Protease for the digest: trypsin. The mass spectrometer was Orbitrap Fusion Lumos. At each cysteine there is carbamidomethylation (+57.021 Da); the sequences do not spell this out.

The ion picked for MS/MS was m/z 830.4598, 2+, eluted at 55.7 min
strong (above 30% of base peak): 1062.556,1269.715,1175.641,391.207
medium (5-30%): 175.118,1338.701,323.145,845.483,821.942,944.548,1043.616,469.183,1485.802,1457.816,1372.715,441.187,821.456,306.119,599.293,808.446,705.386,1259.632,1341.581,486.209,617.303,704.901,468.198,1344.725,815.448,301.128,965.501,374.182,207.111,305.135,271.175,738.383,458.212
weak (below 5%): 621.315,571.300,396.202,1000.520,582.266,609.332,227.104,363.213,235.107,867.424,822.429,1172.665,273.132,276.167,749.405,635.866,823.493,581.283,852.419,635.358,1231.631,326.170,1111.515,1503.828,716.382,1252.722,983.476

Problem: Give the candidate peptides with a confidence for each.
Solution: YARPEVVGQTSALLR
Confidence: near certain
Could also be: -

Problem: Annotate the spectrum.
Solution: y12 at 1269.715; b3 at 391.207; y1 at 175.118; y8 at 845.483; precursor-NH3²⁺ at 821.942; y9 at 944.548; y10 at 1043.616; b14 at 1485.802; a14 at 1457.816; b13 at 1372.715; precursor-H2O²⁺ at 821.456; b5-H2O at 599.293; b12 at 1259.632; b5 at 617.303; y13-NH3²⁺ at 704.901; a13 at 1344.725; b7 at 815.448; b3-NH3 at 374.182; a2 at 207.111; y2-NH3 at 271.175; b12-H2O²⁺ at 621.315; b9 at 1000.520; int PE at 227.104; a3 at 363.213; b2 at 235.107; y11 at 1172.665; y12²⁺ 13C at 635.866; y12²⁺ at 635.358; a12 at 1231.631; int PEV at 326.170

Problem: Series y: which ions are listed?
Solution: y1, y8, y9, y10, y11 and y12.

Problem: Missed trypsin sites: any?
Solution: No.

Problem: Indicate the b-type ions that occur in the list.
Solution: b2, b3, b5, b7, b9, b12, b13 and b14.